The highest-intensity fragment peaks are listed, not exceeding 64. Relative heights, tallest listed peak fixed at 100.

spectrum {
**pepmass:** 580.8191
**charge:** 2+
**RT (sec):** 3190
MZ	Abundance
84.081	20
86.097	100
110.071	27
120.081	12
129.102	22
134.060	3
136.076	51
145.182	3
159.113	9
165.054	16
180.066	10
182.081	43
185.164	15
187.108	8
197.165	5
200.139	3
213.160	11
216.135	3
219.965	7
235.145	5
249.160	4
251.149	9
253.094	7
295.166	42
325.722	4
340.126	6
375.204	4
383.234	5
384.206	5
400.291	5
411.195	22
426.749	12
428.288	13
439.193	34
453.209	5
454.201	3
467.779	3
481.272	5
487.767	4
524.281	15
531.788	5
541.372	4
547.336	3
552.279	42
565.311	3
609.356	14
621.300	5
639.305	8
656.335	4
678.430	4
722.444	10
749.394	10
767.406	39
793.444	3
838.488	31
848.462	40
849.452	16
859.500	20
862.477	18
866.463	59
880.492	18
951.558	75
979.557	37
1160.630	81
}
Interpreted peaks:
182.08  y1 +Y
295.17  y2 +L
609.36  y5 +SKV
722.44  y6 +I
859.50  y7 +H
487.77  y8^2+ +D
187.11  b2 +VS
439.19  b4 +DH
552.28  b5 +I
639.31  b6 +S
767.41  b7 +K
384.21  b7^2+
866.46  b8 +V
979.56  b9 +L
621.30  b6-18
749.39  b7-18
375.20  b7-18^2+
848.46  b8-18
849.45  b8-17
481.27  b9-18^2+
159.11  a2
411.20  a4
524.28  a5
951.56  a9
1160.63  parent
185.16  internal VL-28
213.16  internal VL
216.14  internal SK
251.15  internal HI
253.09  internal DH
340.13  internal SDH
428.29  internal ISKV
453.21  internal SDHI
84.08  K-17 immonium
86.10  L/I immonium
110.07  H immonium
136.08  Y immonium
Possible sequences:
#1 VSDHISKVLY (secure)
PTMs: none
Monoisotopic mass: 1159.6237 Da
Precursor mass error: -0.1 ppm
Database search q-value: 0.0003
Protein's organism: Homo sapiens
Neutral mass: 1159.624 Da
Stretches of unproven order: V1-S2

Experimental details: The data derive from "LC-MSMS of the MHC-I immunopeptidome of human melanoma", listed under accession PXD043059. The sample analysed here came from Homo sapiens. Recorded for this sample: extract: MHC class I immunoprecipitated peptides. Was there a digestion step? No, the peptides were measured without protease treatment. The mass spectrometer was orbitrap.